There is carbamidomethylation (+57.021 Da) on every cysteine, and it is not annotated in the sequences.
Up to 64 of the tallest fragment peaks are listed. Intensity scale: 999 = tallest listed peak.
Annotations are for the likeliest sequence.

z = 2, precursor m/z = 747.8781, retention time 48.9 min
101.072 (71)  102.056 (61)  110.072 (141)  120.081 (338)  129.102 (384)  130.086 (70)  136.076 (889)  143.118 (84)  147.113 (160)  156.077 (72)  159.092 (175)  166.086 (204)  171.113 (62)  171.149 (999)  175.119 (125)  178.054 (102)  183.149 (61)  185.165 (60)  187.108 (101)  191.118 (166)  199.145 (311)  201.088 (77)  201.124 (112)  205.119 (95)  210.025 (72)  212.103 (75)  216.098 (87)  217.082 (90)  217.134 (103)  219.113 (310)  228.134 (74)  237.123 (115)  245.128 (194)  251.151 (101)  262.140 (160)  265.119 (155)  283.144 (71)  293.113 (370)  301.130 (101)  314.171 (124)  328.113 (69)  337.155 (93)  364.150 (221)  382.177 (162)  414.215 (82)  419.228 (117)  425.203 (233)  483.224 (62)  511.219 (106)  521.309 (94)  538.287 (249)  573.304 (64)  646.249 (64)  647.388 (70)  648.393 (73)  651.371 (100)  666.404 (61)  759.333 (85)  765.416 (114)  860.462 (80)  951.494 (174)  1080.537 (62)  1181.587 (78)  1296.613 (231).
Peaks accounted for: y1 +K = 147.11, y2 +D = 262.14, y3 +Y = 425.20, y4 +L = 538.29, y5 +I = 651.37, y6 +N = 765.42, y7 +W = 951.49, y8 +E = 1080.54, y9 +T = 1181.59, y10 +D = 1296.61, b2 +VV = 199.15, b3 +D = 314.17, y1-H2O = 129.10, y1-NH3 = 130.09, a2 = 171.15, internal DT = 217.08, internal NI = 228.13, internal WN = 301.13, internal WNI = 414.22, Imm-E = 102.06, Imm-Y = 136.08, Imm-W = 159.09
Matches:
#1 VVDTEWNILYDK 0.99
PTMs: none
Elemental formula: C69H103N15O22
Intensity explained: 50%
Cleavages seen: 10 of 11
Observed mass: 1493.742 Da
Order not shown by the fragments: none

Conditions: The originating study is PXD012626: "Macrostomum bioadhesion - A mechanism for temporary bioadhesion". The specimen is from Macrostomum lignano. Experimental condition: strain: DV1; material: tail tissue; extract: deglycosylated. Protease used: trypsin. The instrument was Q Exactive, and the fragmentation method was HCD.